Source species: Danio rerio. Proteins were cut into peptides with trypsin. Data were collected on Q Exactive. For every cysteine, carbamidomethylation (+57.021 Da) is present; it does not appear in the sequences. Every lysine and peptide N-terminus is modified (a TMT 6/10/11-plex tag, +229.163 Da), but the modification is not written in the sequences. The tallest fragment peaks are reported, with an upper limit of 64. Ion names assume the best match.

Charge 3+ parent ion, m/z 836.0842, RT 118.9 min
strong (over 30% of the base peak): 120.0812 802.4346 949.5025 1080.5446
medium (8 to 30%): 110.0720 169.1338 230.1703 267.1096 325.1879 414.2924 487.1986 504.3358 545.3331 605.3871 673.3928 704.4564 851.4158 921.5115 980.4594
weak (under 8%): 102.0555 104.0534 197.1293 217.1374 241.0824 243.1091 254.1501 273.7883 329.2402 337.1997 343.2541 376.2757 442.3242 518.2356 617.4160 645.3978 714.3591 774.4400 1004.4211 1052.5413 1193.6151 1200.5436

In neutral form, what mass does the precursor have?
2505.231 Da, calculated as (m/z − 1.00728) × 3.

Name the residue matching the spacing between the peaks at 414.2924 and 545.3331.
Gap: 131.0407 | Match: methionine (M) | Residue mass: 131.0405

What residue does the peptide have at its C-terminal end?
Methionine, i.e. M.

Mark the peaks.
y4+ (487.1986), y9+ (1004.4211), y11+ +PV (1200.5436), b1+ +L (343.2541), b2+ +A (414.2924), b3+ +M (545.3331), b4+ +Q (673.3928), b5+ +E (802.4346), b6+ +F (949.5025), b7+ +M (1080.5446), a4+ (645.3978), a5+ (774.4400), a6+ (921.5115), internal-PV-CO (169.1338), internal-PV (197.1293), internal-QN (243.1091), internal-PVG (254.1501), internal-HE (267.1096), internal-PVGA (325.1879), imm E (102.0555), imm M (104.0534), imm H (110.0720), imm F (120.0812), whole tag (230.1703)

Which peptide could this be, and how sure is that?
1. LAMQEFMILPVGAQNFHEAM - 99%

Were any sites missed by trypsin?
No site was missed.